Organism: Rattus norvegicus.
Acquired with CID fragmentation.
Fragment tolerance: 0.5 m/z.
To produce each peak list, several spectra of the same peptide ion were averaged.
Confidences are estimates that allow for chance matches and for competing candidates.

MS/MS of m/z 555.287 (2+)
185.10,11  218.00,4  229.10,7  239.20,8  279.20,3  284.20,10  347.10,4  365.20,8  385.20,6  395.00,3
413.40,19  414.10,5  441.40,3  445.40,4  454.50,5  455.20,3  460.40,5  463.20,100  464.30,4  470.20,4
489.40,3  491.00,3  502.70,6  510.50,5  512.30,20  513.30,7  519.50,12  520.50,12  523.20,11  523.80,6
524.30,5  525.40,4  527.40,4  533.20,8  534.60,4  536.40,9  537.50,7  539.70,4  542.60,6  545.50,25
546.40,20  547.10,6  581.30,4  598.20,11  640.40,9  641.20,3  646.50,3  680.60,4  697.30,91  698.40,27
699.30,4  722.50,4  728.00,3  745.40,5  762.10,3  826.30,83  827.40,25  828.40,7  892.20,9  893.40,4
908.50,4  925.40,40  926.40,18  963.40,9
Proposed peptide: ALVEGQFM[Oxidation]AK (99%)
Modified residues: oxidation on M8 | Calculated mass: 1108.5587 Da | Explained intensity: 66% | Backbone bonds with an ion: 8 of 9 | Source protein: Xylulose kinase (Xylb, Q3MIF4) | Taxon: Rattus norvegicus | Order taken from the database: A1-L2
Peak labels: 185.10 b2; 218.00 y2; 284.20 b3; 347.10 y3-H2O; 365.20 y3; 385.20 a4; 413.40 b4 or y7++; 463.20 y8++; 470.20 b5; 512.30 y4; 513.30 y4 iso1; 581.30 b6-NH3; 598.20 b6; 640.40 y5; 697.30 y6; 698.40 y6 iso1; 745.40 b7; 826.30 y7; 827.40 y7 iso1; 925.40 y8; 926.40 y8 iso1; 963.40 b9